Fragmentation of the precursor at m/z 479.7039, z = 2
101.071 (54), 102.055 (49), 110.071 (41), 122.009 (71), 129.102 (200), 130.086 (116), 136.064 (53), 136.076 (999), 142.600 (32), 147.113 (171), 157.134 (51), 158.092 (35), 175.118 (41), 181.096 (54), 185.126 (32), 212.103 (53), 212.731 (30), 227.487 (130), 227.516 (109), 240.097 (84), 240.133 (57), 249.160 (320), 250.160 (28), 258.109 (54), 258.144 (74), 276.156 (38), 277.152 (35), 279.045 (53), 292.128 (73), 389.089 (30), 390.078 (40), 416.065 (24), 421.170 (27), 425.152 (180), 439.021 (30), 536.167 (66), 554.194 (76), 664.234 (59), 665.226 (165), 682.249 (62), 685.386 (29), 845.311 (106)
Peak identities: 101.071 Imm-Q; 102.055 Imm-E; 129.102 y1-H2O; 130.086 y1-NH3; 136.076 Imm-Y; 147.113 y1; 240.097 internal QE-H2O; 249.160 a2; 258.109 internal QE; 258.144 y2-H2O; 276.156 y2; 277.152 b2; 279.045 internal EC[Methylthio]; 292.128 internal YQ; 421.170 internal YQE; 425.152 y3; 554.194 y4; 664.234 y5-H2O; 665.226 y5-NH3; 682.249 y5; 845.311 y6
Possible sequences:
1. LYQEC[Methylthio]EK [99%]
Modified residues: methylthio (MMTS) blocking on C5
Elemental formula: C40H63N9O14S2
Monoisotopic mass: 957.3936 Da
Precursor mass error: -0.4 ppm
Backbone bonds with an ion: 6 of 6
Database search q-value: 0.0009
Precursor neutral mass: 957.393 Da

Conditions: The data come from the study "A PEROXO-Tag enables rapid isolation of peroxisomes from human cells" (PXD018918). Taxonomy: Homo sapiens. Recorded for this sample: strain: HEK293T; material: whole-cell lysate; extract: none (whole-cell digest); pool: Control-PEROXO and HA-PEROXO cells combined, high pH fractionated. Digestion was done with trypsin. The peptides were measured on Q Exactive HF-X.